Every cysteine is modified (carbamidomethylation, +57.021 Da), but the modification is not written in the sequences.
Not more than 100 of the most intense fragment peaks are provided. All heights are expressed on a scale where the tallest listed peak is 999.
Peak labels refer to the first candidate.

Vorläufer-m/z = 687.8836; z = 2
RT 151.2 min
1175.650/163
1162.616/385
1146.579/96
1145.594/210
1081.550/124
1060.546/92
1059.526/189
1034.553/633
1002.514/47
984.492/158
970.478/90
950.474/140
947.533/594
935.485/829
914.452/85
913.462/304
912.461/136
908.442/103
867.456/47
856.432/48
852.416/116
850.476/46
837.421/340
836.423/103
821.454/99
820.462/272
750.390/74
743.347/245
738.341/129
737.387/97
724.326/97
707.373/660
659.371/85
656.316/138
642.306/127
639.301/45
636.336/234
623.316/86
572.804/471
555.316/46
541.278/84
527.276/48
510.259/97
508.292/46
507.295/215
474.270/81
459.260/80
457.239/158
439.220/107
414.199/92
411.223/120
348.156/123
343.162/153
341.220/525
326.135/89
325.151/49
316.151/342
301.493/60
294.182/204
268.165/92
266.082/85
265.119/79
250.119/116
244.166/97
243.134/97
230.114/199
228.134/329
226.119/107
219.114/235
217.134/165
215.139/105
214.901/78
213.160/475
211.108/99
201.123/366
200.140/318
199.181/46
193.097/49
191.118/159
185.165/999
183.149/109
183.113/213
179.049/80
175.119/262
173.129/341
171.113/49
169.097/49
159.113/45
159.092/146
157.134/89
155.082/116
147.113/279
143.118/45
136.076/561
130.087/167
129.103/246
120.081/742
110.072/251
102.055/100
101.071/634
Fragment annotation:
immonium Q: 101.071
immonium E: 102.055
immonium F: 120.081
y1-H2O: 129.103
y1-NH3: 130.087
y1: 147.113
a2: 185.165
b2: 213.160
y2: 294.182
b3: 341.220
int. QVD: 343.162
int. AENV: 414.199
y4: 507.295
b5: 555.316
y10-H2O++: 572.804
y5: 636.336
y6: 707.373
y7: 820.462
b8-H2O: 850.476
y8: 935.485
y9: 1034.553
y10-NH3: 1145.594
y10: 1162.616
Sequences that fit:
  LVQVDIAENVFK | almost certain
PTMs: none
Chemical formula: C63H103N15O19
Theoretical neutral mass: 1373.7555 Da
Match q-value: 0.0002
Taxon: Gallus gallus
Precursor neutral mass: 1373.753 Da
Order not shown by the fragments: L1-V2, N9-V10

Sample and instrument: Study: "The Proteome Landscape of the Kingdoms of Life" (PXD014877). The sample: organism: Gallus gallus; fraction: high-pH fraction 7. Proteolysis: trypsin. Measured on Q Exactive (HCD).